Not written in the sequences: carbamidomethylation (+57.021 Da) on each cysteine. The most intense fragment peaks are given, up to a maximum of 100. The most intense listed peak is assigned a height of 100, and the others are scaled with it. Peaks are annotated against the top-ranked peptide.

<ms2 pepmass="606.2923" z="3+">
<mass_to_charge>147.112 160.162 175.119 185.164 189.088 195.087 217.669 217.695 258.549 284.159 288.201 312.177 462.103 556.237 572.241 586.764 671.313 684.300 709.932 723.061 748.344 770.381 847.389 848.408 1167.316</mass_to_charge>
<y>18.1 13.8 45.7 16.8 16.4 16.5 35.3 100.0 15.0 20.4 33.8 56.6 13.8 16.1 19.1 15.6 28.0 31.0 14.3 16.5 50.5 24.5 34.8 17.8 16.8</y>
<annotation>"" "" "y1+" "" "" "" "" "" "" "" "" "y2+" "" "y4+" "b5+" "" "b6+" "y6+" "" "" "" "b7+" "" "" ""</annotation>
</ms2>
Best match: EAYHAVVLSYGAEDHR
Posterior probability: 90%
PTMs: none | Chemical formula: C80H117N23O26 | Theoretical neutral mass: 1815.8540 Da | Precursor error: +0.6 ppm | Share of listed intensity explained: 32% | Cleavages seen: 7 of 15 | Measured neutral mass: 1815.855 Da | Residues the ladder does not order: E1-A5, L8-Y10, G11-A12, E13-D14

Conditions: Sample: Homo sapiens. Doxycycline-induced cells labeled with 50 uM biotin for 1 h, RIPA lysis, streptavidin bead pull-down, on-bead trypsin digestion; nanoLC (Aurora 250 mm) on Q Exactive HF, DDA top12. Conditions of this sample: material: cells; extract: streptavidin pull-down of biotinylated proteins. Digestion protease: trypsin. MS/MS acquired on Q Exactive HF. Charge deconvolution was applied to those fragments whose charge was readable.